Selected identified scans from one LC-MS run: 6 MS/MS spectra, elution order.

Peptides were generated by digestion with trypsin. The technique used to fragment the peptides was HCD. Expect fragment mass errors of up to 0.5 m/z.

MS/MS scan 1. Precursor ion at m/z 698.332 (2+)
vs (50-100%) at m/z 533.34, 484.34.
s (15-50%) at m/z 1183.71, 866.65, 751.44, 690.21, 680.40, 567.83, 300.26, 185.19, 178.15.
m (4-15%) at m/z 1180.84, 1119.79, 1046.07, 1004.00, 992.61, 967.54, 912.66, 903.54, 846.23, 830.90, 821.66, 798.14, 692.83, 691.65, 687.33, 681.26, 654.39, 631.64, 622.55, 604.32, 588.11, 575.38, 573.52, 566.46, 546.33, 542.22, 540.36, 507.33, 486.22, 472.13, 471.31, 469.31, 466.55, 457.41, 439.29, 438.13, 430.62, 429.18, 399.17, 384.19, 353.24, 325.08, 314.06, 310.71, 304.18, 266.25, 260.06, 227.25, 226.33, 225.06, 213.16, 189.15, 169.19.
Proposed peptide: VLSETDFAPNM[+15.9949]R
Estimated confidence: 99%
Peak labels: 533.34 (y4) | 604.32 (y5) | 751.44 (y6) | 967.54 (y8) | 484.34 (y8 2+) | 1183.71 (y10) | 213.16 (b2) | 300.26 (b3) | 429.18 (b4) | 304.18 (y2-H2O) | 185.19 (a2)

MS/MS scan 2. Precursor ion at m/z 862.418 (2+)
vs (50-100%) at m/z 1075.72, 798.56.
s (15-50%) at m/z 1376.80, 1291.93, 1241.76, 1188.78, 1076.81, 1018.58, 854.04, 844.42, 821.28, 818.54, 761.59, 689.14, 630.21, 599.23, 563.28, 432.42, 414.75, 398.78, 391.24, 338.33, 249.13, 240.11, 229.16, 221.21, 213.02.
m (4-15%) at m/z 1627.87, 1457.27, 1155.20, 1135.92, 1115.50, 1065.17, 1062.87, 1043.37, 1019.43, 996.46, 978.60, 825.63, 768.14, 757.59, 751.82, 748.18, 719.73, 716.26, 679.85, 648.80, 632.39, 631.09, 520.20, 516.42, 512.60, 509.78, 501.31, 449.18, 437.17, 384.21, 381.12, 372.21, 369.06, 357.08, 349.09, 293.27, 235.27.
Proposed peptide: VESGYIGGTVPNPDYR
Estimated confidence: 90%
Peak labels: 338.33 (y2) | 761.59 (y6) | 1018.58 (y9) | 1075.72 (y10) | 1188.78 (y11) | 229.16 (b2) | 1019.43 (y9 isotope) | 1076.81 (y10 isotope)

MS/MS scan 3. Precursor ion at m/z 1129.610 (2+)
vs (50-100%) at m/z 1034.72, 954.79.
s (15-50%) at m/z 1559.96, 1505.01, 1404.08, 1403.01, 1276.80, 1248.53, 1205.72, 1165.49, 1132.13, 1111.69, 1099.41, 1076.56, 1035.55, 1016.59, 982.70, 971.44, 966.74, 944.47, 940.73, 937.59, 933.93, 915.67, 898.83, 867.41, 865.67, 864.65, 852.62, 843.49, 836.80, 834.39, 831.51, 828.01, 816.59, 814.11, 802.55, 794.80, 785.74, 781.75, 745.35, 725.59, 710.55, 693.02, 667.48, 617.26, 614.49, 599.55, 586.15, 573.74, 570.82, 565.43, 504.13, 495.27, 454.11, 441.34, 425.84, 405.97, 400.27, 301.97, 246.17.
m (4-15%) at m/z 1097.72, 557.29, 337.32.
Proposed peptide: IVNVSSVVALAGNPGQANYVASK
Estimated confidence: 90%
Peak labels: 937.59 (y9) | 1034.72 (y10) | 1205.72 (y12) | 1276.80 (y13) | 1559.96 (y16) | 966.74 (y20 2+) | 982.70 (b10) | 1016.59 (y10-H2O) | 852.62 (b9-NH3) | 954.79 (a10) | 1035.55 (y10 isotope)

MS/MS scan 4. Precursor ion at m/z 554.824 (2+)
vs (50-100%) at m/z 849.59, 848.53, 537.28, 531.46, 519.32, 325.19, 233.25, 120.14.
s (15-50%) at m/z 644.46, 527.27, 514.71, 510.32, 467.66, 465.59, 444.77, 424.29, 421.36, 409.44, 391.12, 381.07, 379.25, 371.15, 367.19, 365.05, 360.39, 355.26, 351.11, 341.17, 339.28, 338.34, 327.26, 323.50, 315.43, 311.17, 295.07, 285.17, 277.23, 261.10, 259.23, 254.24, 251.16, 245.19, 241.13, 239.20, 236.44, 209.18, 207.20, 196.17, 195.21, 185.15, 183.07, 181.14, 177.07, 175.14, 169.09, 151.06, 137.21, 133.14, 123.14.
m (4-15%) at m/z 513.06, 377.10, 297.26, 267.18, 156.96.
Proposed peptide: FLGFIPSSLK
Estimated confidence: 90%
Peak labels: 531.46 (y5) | 644.46 (y6) | 848.53 (y8) | 261.10 (b2) | 233.25 (a2)

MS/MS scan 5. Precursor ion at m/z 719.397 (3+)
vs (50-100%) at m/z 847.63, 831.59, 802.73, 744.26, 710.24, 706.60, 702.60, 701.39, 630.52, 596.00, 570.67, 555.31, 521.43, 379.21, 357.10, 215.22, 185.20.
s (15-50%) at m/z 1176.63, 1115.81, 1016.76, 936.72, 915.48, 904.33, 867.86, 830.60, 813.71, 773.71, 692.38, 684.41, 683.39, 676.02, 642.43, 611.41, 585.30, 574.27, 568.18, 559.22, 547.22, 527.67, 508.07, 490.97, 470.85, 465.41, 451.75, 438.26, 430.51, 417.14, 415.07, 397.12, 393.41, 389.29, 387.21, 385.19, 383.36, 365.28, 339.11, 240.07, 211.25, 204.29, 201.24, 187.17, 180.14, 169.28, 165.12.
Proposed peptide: RLEGVEM[+15.9949]PLVTLTAAEALAR
Estimated confidence: 99%
Peak labels: 430.51 (y4) | 630.52 (y6) | 701.39 (y7) | 802.73 (y8) | 915.48 (y9) | 1016.76 (y10) | 1115.81 (y11) | 555.31 (b5) | 831.59 (b7) | 521.43 (b9 2+)

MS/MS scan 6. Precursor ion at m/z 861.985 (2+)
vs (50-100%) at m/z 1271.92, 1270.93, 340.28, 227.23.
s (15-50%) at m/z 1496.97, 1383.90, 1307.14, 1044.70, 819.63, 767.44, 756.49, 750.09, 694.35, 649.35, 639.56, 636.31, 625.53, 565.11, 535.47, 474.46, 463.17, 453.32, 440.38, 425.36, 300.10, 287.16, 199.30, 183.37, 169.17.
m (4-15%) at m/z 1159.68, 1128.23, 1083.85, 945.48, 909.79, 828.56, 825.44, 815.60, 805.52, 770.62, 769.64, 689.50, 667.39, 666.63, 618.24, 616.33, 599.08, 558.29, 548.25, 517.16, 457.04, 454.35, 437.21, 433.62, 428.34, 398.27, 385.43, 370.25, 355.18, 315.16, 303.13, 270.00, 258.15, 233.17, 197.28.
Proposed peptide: ILLLPEGLEELEAGAR
Estimated confidence: 90%
Peak labels: 303.13 (y3) | 616.33 (y6) | 1044.70 (y10) | 1270.93 (y12) | 636.31 (y12 2+) | 1383.90 (y13) | 1496.97 (y14) | 805.52 (y15 2+) | 227.23 (b2) | 340.28 (b3) | 453.32 (b4) | 199.30 (a2) | 425.36 (a4) | 1271.92 (y12 isotope)